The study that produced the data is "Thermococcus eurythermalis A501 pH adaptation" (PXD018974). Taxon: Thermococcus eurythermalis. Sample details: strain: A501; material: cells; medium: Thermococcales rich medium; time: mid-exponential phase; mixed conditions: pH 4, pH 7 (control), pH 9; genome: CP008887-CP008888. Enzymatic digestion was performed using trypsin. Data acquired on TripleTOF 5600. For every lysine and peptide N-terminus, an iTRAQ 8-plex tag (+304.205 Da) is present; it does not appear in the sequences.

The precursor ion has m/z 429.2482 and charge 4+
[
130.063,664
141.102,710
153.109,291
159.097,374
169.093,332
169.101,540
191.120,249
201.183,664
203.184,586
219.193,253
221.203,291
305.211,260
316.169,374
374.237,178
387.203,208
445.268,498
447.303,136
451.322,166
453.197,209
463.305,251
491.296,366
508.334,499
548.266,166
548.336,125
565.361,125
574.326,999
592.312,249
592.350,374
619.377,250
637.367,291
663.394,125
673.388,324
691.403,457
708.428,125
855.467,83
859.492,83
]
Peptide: WTVPAFAEGK
Confidence: 99%
Other candidates: none in contention
Error: -4.3 ppm
Share of listed intensity explained: 41%
Neutral mass: 1712.964 Da
Stretches of unproven order: P4-A5
Explained peaks: 305.211 (cleaved tag); 387.203 (internal PAFA); 451.322 (y1+); 463.305 (a1+); 491.296 (b1+); 508.334 (y2+); 574.326 (b2-H2O+); 592.350 (b2+); 619.377 (y3-H2O+); 637.367 (y3+); 663.394 (a3+); 673.388 (b3-H2O+); 691.403 (b3+); 708.428 (y4+); 855.467 (y5+); 859.492 (b5+)